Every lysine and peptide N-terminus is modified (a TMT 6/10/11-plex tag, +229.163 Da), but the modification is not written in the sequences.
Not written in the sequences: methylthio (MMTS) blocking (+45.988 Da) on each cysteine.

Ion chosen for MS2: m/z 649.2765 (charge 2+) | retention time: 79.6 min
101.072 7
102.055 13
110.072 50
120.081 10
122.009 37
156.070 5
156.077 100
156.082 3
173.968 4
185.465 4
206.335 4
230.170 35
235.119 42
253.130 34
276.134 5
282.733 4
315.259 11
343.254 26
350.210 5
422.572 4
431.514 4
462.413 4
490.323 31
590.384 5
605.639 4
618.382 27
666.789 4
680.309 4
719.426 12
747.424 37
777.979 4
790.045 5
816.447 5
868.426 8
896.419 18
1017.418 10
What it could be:
1. LFQECCPH (99%)
PTMs: only the fixed ones; Molecular formula: C52[13C]4H85N12[15N]O14S4; Precursor error: +4.5 ppm; Explained intensity: 80%; Backbone bonds with an ion: 7 of 7; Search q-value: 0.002; Specificity: one end was not made by the enzyme; Order taken from the database: none
Peaks accounted for:
101.072 immonium Q
102.055 immonium E
110.072 immonium H
120.081 immonium F
156.077 y1
230.170 cleaved tag
235.119 y2-H2O
253.130 y2
276.134 int(FQ)
315.259 a1
343.254 b1
490.323 b2
590.384 a3
618.382 b3
719.426 a4
747.424 b4
868.426 a5
896.419 b5

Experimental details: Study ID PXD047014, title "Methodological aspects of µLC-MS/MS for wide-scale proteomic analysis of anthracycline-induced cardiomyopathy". The specimen is from Oryctolagus cuniculus. Sample conditions: strain: New Zealand White; material: left ventricular myocardium; tmt channels: daunorubicin-treated and saline control, 3 animals each. Proteins were proteolysed with trypsin. MS/MS on Q Exactive, fragmentation by HCD.